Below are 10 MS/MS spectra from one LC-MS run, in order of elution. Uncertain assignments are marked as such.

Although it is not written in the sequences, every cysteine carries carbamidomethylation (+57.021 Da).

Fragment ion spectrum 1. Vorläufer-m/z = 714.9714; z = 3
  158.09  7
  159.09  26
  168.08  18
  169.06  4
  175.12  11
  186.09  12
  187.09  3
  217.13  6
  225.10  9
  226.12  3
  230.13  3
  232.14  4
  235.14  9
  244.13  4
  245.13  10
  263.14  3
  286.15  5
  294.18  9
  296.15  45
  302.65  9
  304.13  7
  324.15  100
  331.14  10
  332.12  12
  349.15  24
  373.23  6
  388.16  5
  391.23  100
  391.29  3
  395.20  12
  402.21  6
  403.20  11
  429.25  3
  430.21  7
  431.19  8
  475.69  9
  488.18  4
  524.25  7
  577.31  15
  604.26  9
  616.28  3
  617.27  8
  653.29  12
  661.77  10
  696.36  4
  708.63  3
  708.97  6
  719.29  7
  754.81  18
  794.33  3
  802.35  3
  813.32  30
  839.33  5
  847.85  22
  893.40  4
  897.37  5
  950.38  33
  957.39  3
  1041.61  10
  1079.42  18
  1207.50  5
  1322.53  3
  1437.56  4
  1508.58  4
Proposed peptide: QGYVWADDKEHCEEYGR with an M+1 precursor
ID confidence: firm, 99%
Mods: only the fixed ones | Matched intensity: 50% | Observed mass: 2141.892 Da (M+1 peak) | Stretches of unproven order: Q1-G2
Identified fragments:
158.09	a2+
159.09	W immonium
168.08	b2-H2O+
169.06	b2-NH3+
175.12	y1+
186.09	b2+
232.14	y2+
235.14	YV-CO internal
244.13	DK internal
263.14	YV internal
286.15	VW internal
331.14	b3-H2O+
332.12	b3-NH3+
349.15	b3+
395.20	y3+
430.21	b4-H2O+
431.19	b4-NH3+
475.69	y7++
524.25	y4+
604.26	y9++
617.27	b5-NH3+
653.29	y5+
661.77	y10++
708.63	precursor-H2O+++
708.97	precursor-H2O+++ iso1
719.29	y11++
754.81	y12++
802.35	b7-H2O+
813.32	y6+
839.33	y13-NH3++
847.85	y13++
897.37	y14++
950.38	y7+
1079.42	y8+
1322.53	y10+
1437.56	y11+

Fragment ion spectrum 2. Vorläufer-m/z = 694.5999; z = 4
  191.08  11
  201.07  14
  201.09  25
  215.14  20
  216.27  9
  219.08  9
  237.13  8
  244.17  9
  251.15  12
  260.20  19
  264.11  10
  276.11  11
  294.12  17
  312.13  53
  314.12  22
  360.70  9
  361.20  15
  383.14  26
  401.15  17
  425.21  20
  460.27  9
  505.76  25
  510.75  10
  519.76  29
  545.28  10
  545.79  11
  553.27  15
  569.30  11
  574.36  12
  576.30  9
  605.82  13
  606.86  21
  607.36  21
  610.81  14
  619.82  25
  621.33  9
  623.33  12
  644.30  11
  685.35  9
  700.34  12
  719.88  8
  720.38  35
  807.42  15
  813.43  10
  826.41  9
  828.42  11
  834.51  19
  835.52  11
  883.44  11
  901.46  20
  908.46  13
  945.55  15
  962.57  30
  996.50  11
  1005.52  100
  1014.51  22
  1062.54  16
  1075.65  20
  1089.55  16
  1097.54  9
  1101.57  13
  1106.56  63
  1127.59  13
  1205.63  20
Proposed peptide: EAMSLGGDRPFLGTHVTPTSPYVWR with an M+1 precursor
ID confidence: good, 90%
Mods: none | Matched intensity: 34% | Observed mass: 2774.370 Da (M+1 peak) | Stretches of unproven order: E1-A2, M3-H15, W24-R25
Identified fragments:
201.09	b2+
314.12	b3-H2O+
360.70	y5++
361.20	y2+
401.15	b4-H2O+
460.27	y3+
545.28	y9-NH3++
623.33	y4+
720.38	y5+
807.42	y6+
908.46	y7+
1005.52	y8+
1089.55	y9-NH3+
1106.56	y9+
1205.63	y10+

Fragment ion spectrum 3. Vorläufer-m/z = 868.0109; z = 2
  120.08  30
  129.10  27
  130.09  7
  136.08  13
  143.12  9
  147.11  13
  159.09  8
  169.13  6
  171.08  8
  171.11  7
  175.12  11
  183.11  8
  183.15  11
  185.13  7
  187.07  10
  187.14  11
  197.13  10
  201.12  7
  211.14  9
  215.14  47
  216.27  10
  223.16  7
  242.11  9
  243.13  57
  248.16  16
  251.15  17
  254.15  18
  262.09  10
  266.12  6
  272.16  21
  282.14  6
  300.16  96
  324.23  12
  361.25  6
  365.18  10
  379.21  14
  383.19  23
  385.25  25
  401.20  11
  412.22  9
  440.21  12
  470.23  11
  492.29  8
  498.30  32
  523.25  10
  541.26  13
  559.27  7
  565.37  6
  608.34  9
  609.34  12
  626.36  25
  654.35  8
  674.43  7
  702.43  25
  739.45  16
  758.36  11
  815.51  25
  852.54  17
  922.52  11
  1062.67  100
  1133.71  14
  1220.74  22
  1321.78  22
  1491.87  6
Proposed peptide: IEGLTSAPILIQHITK with an M+1 precursor
ID confidence: firm, 99%
Mods: none | Matched intensity: 67% | Observed mass: 1734.007 Da (M+1 peak) | Stretches of unproven order: I1-E2, P8-I9
Identified fragments:
129.10	y1-H2O+
130.09	y1-NH3+
143.12	GL-CO internal
147.11	y1+
171.11	GL internal
183.15	PI-CO internal
187.07	EG internal
211.14	PI internal
215.14	a2+
223.16	HI-CO internal
243.13	b2+
248.16	y2+
251.15	HI internal
266.12	QH internal
272.16	a3+
282.14	b3-H2O+
300.16	b3+
324.23	PIL internal
361.25	y3+
379.21	IQH internal
401.20	EGLT internal
492.29	LIQH internal
498.30	y4+
565.37	PILIQ internal
609.34	y5-NH3+
626.36	y5+
654.35	b7-H2O+
702.43	PILIQH internal
739.45	y6+
852.54	y7+
1062.67	y9+
1133.71	y10+
1220.74	y11+
1321.78	y12+

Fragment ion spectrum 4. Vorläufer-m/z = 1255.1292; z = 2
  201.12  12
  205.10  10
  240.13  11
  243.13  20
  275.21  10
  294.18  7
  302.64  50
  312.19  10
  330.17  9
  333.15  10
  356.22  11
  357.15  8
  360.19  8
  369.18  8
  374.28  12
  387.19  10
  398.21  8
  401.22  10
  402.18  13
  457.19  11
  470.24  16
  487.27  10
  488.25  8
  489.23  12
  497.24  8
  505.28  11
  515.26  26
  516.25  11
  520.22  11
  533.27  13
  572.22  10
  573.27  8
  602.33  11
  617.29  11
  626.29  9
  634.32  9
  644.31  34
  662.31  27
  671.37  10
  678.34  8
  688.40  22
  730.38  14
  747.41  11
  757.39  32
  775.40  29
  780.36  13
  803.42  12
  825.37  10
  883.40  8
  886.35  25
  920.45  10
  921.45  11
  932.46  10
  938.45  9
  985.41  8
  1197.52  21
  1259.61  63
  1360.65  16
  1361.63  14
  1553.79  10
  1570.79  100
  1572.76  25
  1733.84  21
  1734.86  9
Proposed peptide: AGFGSLELYPLTPTEEDQADVKK with an M+1 precursor
ID confidence: firm, 99%
Mods: none | Matched intensity: 59% | Observed mass: 2508.244 Da (M+1 peak) | Stretches of unproven order: A1-G4, S5-L6, P10-L11, P13-E15, Q18-D20
Identified fragments:
201.12	SL internal
205.10	GF internal
243.13	LE internal
275.21	y2+
294.18	PLT-H2O internal
312.19	PLT internal
333.15	b4+
356.22	LEL internal
374.28	y3+
387.19	GSLE internal
402.18	b5-H2O+
457.19	PTEE internal
515.26	b6-H2O+
533.27	b6+
634.32	a7+
644.31	b7-H2O+
662.31	b7+
671.37	y6-NH3+
688.40	y6+
757.39	b8-H2O+
775.40	b8+
803.42	y7+
920.45	b9-H2O+
921.45	b9-H2O+ iso1
932.46	y8+
938.45	b9+
1259.61	y11+
1360.65	y12+
1553.79	y14-NH3+
1570.79	y14+
1733.84	y15+

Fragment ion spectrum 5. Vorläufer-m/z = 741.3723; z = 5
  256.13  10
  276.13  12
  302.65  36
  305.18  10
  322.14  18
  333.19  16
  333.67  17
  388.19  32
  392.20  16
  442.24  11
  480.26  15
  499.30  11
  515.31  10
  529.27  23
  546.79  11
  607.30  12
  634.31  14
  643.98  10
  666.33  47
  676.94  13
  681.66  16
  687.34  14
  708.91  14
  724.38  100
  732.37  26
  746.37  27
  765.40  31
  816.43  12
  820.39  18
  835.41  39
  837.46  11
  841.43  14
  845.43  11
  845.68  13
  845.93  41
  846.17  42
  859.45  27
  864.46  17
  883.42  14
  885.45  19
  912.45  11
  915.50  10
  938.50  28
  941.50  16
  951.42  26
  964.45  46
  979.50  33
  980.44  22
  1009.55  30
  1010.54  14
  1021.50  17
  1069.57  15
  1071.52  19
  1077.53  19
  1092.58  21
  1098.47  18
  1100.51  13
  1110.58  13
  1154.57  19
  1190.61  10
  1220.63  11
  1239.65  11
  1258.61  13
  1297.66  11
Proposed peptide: YGTPDELRELVDECHHQGIIVFLDVVHSHASK with an M+2 precursor
ID confidence: good, 90%
Mods: only the fixed ones | Matched intensity: 19% | Observed mass: 3701.825 Da (M+2 peak) | Stretches of unproven order: Y1-T3, P4-V21, A30-K32
Identified fragments:
305.18	y3+
322.14	b3+
333.67	y6++
442.24	y4+
529.27	y5+
546.79	y10++
666.33	y6+
765.40	y7+
864.46	y8+
979.50	y9+
1092.58	y10+
1239.65	y11+

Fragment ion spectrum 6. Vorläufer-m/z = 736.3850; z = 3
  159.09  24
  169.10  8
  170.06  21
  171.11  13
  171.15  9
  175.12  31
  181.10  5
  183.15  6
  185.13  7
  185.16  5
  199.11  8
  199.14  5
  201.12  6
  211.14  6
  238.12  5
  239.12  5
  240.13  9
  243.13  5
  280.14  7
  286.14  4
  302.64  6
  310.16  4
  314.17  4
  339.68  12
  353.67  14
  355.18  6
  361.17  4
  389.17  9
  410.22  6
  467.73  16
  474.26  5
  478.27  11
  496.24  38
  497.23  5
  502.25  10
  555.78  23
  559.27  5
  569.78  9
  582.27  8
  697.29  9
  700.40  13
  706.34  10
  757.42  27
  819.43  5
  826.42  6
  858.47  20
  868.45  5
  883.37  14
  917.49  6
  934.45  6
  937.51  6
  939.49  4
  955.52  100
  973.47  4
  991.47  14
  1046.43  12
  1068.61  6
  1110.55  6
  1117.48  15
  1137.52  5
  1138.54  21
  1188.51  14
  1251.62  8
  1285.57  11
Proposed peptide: HGGHIGFLDGFLPTGPSLLDR with an M+1 precursor
ID confidence: firm, 99%
Mods: none | Matched intensity: 63% | Observed mass: 2206.133 Da (M+1 peak) | Stretches of unproven order: H1-H4, P16-D20
Identified fragments:
171.11	IG internal
175.12	y1+
181.10	PT-H2O internal
183.15	LP-CO internal
199.11	PT internal
201.12	SL internal
211.14	LP internal
280.14	b6++
286.14	LDG internal
353.67	b7++
361.17	a4+
389.17	b4+
410.22	b8++
467.73	b9++
474.26	a5+
478.27	y9++
496.24	b10++
502.25	b5+
559.27	b6+
569.78	b11++
700.40	y6+
706.34	b7+
757.42	y7+
819.43	b8+
858.47	y8+
934.45	b9+
937.51	y9-H2O+
955.52	y9+
973.47	b10-H2O+
991.47	b10+
1068.61	y10+
1110.55	a11+
1138.54	b11+
1251.62	b12+

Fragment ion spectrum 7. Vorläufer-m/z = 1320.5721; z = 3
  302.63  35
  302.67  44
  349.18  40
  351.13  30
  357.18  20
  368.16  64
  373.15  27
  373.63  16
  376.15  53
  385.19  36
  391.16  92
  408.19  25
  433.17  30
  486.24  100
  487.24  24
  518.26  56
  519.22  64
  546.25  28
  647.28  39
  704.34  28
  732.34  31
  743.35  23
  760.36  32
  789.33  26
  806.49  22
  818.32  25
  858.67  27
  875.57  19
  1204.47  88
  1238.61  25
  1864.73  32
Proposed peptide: DFQQQLPYDGLWIDMNEPSNFVDGSNQGCDHSSR with an M+3 precursor
ID confidence: tentative, 55%
Observed mass: 3958.694 Da (M+3 peak)
Identified fragments:
349.18	y3+
373.15	b3-H2O+
376.15	PYD internal
385.19	QQQ internal
391.16	b3+
433.17	PYDG internal
486.24	y4+
519.22	b4+
546.25	PYDGL internal
647.28	b5+
760.36	b6+
818.32	y7+
1204.47	y11+

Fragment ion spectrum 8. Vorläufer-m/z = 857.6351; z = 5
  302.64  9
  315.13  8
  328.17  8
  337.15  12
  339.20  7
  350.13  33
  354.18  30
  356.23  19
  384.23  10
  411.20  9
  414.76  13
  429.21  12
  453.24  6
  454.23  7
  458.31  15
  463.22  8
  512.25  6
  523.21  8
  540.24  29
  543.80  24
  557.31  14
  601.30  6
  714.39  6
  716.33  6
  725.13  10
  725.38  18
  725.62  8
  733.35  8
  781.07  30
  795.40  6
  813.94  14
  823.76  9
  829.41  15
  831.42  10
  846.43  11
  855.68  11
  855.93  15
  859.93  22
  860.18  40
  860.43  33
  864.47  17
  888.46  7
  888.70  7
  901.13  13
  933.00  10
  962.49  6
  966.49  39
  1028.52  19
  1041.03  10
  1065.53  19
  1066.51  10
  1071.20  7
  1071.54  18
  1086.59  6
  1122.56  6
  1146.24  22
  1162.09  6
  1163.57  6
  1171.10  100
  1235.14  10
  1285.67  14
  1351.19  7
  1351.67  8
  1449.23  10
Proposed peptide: VGNLSFDLPQQGEPVMTKPYSEHTAQIIDEEVRDLVAR with an M+2 precursor
ID confidence: good, 95%
Mods: none | Matched intensity: 72% | Observed mass: 4283.139 Da (M+2 peak) | Stretches of unproven order: V1-L4, S5-D7, P9-Q10, G12-E13, P14-V15, S21-E22, A25-Q26, V32-D34, L35-R38
Identified fragments:
315.13	QGE internal
328.17	PVM internal
339.20	LPQ internal
350.13	SFD internal
354.18	PQQ internal
356.23	a4+
384.23	b4+
411.20	PQQG internal
414.76	y7++
429.21	PVMT internal
453.24	b5-H2O+
454.23	b5-NH3+
458.31	y4+
463.22	LSFD internal
540.24	PQQGE internal
543.80	y9++
557.31	PVMTK internal
601.30	y10++
714.39	y12++
716.33	b7-NH3+
733.35	b7+
781.07	y20+++
813.94	y14++
823.76	y21+++
829.41	b8-NH3+
846.43	b8+
864.47	y15++
901.13	y23+++
933.00	y16++
962.49	b18-H2O++
966.49	y25+++
1028.52	y27+++
1041.03	y18++
1071.20	y28+++
1071.54	b10+
1086.59	y9+
1122.56	y19++
1146.24	y30+++
1162.09	y20-H2O++
1171.10	y20++
1235.14	y21++
1285.67	y22++
1351.19	y23++
1449.23	y25++

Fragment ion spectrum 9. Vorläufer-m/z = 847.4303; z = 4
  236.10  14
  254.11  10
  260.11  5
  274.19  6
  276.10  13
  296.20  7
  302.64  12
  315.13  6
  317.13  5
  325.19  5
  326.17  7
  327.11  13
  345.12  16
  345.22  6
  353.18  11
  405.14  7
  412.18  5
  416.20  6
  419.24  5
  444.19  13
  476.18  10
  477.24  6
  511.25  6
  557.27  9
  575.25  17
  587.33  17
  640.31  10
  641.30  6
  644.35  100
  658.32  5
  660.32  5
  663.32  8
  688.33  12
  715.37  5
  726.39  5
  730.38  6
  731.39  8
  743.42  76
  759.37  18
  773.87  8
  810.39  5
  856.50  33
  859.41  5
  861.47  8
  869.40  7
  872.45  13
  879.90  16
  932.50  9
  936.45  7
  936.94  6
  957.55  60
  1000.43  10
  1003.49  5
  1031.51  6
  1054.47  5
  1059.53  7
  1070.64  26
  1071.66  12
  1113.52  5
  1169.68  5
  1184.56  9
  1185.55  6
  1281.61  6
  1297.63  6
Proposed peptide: M(+15.99)GAEAVLALMDADKNPDLPSCVITLVGNQAVR with an M+2 precursor
ID confidence: firm, 99%
Mods: oxidation on M1 | Matched intensity: 68% | Observed mass: 3385.692 Da (M+2 peak) | Stretches of unproven order: M1-A3, D11-N15, P16-D17, P19-V22, N28-Q29, V31-R32
Identified fragments:
260.11	CV internal
274.19	y2+
276.10	b3+
326.17	PDL internal
327.11	PSC-H2O internal
345.12	PSC internal
345.22	y3+
405.14	b4+
412.18	b5-CH4SO+
444.19	PSCV internal
476.18	b5+
511.25	b6-CH4SO+
557.27	PSCVI internal
575.25	b6+
587.33	y5+
644.35	y6+
658.32	PSCVIT internal
688.33	b7+
726.39	y7-NH3+
743.42	y7+
759.37	b8+
773.87	b15++
856.50	y8+
872.45	b9+
879.90	b17++
936.45	b18++
957.55	y9+
1003.49	b10+
1070.64	y10+

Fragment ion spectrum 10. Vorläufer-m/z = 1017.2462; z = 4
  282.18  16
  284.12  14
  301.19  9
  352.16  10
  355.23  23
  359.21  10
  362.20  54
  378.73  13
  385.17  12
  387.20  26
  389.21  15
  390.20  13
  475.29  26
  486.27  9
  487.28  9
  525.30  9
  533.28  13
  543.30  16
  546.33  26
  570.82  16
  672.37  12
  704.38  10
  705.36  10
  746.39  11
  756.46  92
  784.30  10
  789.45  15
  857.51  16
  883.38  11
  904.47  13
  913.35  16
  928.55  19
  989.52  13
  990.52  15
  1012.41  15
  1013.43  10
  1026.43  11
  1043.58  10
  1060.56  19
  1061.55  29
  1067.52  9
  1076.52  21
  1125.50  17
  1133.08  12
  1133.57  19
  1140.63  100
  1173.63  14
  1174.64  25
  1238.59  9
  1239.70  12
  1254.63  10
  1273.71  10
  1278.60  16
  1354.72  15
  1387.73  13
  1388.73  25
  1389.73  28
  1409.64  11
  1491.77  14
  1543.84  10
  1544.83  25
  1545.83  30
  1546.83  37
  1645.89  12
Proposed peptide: LLQTSFVDMENMFELLEDDTSIHDVPDATPLAITGGK with an M+3 precursor
ID confidence: firm, 98%
Mods: none | Matched intensity: 54% | Observed mass: 4064.956 Da (M+3 peak) | Stretches of unproven order: L1-Q3, T4-S5, F6-V7, M9-N11, F13-L15, E17-I22, P30-L31, T34-K37
Identified fragments:
282.18	PLA internal
284.12	PDA internal
352.16	HDV internal
355.23	b3+
362.20	y4+
378.73	y8++
385.17	PDAT internal
390.20	FEL internal
475.29	y5+
525.30	b5-H2O+
543.30	b5+
546.33	y6+
570.82	y12++
672.37	b6-H2O+
746.39	y15++
756.46	y8+
789.45	b7+
857.51	y9+
904.47	b8+
928.55	y10+
1043.58	y11+
1067.52	y21-H2O++
1076.52	y21++
1133.08	y22++
1140.63	y12+
1239.70	y13+
1278.60	b11+
1354.72	y14+
1409.64	b12+
1491.77	y15+

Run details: The biological source of the sample is Echinococcus multilocularis. Conditions of this sample: material: metacestode vesicle tissue; method: nanoLC C18, Q Exactive, data-dependent label-free. Digestion was done with trypsin. Fragmentation was done with HCD.